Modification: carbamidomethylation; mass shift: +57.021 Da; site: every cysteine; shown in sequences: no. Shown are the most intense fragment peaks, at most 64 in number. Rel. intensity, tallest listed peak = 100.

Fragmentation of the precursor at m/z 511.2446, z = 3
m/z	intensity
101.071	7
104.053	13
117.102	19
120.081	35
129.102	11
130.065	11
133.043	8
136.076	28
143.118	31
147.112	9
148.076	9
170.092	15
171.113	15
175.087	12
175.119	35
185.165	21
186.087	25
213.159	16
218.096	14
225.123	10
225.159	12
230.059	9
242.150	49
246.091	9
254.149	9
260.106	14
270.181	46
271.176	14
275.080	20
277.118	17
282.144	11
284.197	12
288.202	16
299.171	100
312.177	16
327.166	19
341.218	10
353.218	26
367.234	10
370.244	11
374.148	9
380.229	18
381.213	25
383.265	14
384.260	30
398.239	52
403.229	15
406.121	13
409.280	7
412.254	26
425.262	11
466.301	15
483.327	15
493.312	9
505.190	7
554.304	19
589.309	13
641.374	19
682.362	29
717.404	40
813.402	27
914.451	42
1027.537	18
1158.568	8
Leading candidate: VCNMLTMQELHR
How sure: 99%
Also possible: -
PTMs: only the fixed ones; Chemical formula: C62H106N20O19S3; Backbone bonds with an ion: 10 of 11; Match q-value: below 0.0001; Observed mass: 1530.712 Da
Identified fragments: [(101.07, "imm(Q)"), (104.05, "imm(M)"), (133.04, "imm(C(cam))"), (175.12, "y1"), (260.11, "b2"), (312.18, "y2"), (374.15, "b3"), (425.26, "y3"), (505.19, "b4"), (554.30, "y4"), (682.36, "y5"), (813.40, "y6"), (914.45, "y7"), (1027.54, "y8"), (1158.57, "y9")]

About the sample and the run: Sample details: organism: Arabidopsis thaliana; strain: Col-0; material: purified chloroplasts from rosette leaves; time: about 9 weeks after sowing; medium: potting mix, short day (10 h light); extract: PreOmics iST lysis, S-trap tryptic digest. enzyme=trypsin. Instrument: Q Exactive HF (fragmentation by HCD).